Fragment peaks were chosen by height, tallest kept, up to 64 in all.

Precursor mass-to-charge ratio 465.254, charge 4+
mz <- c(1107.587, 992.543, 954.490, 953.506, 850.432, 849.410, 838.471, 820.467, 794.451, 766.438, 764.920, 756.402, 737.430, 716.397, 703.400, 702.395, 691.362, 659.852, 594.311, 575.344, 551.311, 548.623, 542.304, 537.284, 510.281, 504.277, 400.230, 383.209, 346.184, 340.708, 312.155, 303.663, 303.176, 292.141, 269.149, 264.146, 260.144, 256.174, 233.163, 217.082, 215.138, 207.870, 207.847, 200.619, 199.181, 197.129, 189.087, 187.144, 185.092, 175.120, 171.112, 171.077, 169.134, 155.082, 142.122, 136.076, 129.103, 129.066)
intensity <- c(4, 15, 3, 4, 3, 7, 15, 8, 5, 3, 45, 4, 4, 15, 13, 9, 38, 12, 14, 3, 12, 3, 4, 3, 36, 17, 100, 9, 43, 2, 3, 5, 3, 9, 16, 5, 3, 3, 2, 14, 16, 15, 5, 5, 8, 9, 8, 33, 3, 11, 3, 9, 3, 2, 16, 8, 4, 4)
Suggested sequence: ITDPLDRVVGTPGHPGAR (very high)
Cleavages seen: 10 of 17
Measured neutral mass: 1856.987 Da
Residues the ladder does not order: I1-T2, D6-T11, G16-A17
Peak identities: 400.230 -> y4 | 764.920 -> y15(2+) | 346.184 -> y7(2+) | 691.362 -> y7 | 510.281 -> y15(3+) | 187.144 -> a2 | 215.138 -> b2 | 269.149 -> y5(2+) | 716.397 -> y14(2+) | 992.543 -> b9-17 | 217.082 -> internal TD | 594.311 -> y6 | 659.852 -> y13(2+) | 175.120 -> y1 | 292.141 -> internal PGH | 383.209 -> y4-17 | 197.129 -> b2-18 | 189.087 -> internal TD-28 | 200.619 -> y4(2+) | 129.066 -> internal GA | 756.402 -> y15-17(2+) | 537.284 -> y5 | 303.176 -> y3 | 312.155 -> b3-18 | 548.623 -> y16(3+) | 155.082 -> internal PG

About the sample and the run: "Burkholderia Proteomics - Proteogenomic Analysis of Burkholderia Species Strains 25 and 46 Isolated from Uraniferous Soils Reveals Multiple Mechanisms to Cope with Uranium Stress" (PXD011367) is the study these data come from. Sample organism: Burkholderia sp. H5.7(2011). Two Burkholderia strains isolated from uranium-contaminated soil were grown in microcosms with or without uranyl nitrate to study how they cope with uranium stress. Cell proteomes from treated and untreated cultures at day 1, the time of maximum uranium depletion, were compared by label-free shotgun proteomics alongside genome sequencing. Recorded for this sample: strain: SRS-46; genome: SAMN08567954; material: cells; treatment: untreated (no uranium); dose: 0 µM uranium; time: 1 day; medium: 4 M medium with 0.04% yeast extract. The digesting enzyme was trypsin. Acquisition instrument: Q Exactive.